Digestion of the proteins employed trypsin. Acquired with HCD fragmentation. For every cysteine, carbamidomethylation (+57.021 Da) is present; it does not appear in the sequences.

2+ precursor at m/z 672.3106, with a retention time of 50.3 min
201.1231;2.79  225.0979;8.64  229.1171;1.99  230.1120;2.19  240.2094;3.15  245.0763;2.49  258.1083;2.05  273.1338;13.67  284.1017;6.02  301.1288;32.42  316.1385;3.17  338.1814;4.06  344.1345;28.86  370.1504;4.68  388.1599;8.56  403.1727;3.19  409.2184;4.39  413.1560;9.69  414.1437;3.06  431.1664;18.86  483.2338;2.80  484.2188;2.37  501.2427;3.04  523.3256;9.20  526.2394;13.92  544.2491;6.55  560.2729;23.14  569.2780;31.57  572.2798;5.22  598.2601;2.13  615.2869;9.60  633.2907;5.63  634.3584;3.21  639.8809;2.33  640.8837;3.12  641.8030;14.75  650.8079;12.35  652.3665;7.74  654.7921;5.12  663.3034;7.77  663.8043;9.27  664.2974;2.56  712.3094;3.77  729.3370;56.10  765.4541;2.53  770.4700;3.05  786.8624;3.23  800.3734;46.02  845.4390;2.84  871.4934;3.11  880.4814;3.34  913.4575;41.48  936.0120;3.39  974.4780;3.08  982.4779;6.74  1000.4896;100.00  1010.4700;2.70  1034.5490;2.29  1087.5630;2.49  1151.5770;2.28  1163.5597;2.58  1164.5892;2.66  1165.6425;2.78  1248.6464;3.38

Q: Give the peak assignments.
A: 338.1814 -> y2; 501.2427 -> y3; 729.3370 -> y5; 800.3734 -> y6; 913.4575 -> y7; 1000.4896 -> y8; 569.2780 -> y9++; 344.1345 -> b2; 431.1664 -> b3; 544.2491 -> b4; 615.2869 -> b5; 483.2338 -> y3-H2O; 484.2188 -> y3-NH3; 712.3094 -> y5-NH3; 982.4779 -> y8-H2O; 560.2729 -> y9-H2O++; 413.1560 -> b3-H2O; 526.2394 -> b4-H2O; 316.1385 -> a2; 403.1727 -> a3; 663.3034 -> parent-H2O++; 663.8043 -> parent-NH3++; 201.1231 -> internal SL; 225.0979 -> internal HS; 409.2184 -> internal HSLA

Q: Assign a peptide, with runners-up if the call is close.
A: [+43.0058]-YHSLAPMYYR
Reliability: high

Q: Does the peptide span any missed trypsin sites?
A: No missed cleavages.

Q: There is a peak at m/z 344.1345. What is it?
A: m/z: 344.1345 | Ion: b2 | Description: the first 2 residues (YH), charge 1+

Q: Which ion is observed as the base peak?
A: The ion y8 gives the peak at m/z 1000.4896; it corresponds to the last 8 residues (SLAPMYYR), charge 1+.